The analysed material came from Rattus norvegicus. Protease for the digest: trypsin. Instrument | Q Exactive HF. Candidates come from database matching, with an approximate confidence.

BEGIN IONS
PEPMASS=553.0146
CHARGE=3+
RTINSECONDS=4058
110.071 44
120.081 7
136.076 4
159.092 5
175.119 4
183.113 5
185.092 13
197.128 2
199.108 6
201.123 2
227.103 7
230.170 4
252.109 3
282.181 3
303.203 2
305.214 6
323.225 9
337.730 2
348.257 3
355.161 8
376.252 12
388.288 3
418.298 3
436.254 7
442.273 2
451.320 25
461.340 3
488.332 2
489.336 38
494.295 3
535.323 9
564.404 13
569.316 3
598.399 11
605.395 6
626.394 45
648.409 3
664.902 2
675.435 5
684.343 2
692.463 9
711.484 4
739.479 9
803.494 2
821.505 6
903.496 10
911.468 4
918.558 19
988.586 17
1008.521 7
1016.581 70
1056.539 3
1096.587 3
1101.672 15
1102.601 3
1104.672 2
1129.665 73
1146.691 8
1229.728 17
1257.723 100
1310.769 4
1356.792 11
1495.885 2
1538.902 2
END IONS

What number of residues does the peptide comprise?
Residues: 9.

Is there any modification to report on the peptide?
Yes. Modification entry: a TMTpro tag on the N-terminus and a TMTpro tag on K9.

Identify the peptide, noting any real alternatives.
(tmtpro)-AIHLPEQLK(tmtpro)
Match probability: 99%

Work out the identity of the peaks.
- 626.394: b3
- 110.071: immonium H
- 489.336: b2
- 451.320: y1
- 918.558: y5
- 564.404: y2
- 376.252: b1
- 598.399: a3
- 739.479: b4
- 692.463: y3
- 355.161: PEQ internal
- 305.214: tag ion
- 821.505: y4
- 675.435: y3-NH3
- 711.484: a4
- 348.257: a1
- 461.340: a2
- 803.494: y4-H2O

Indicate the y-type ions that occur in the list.
y1, y2, y3, y4 and y5.

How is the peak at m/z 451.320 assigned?
The m/z 451.320 peak is y1, meaning the last residue (K), charge 1+.

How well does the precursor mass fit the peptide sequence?
The mass error is 0.0 ppm, as the calculated m/z is 553.0146.

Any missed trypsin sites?
No.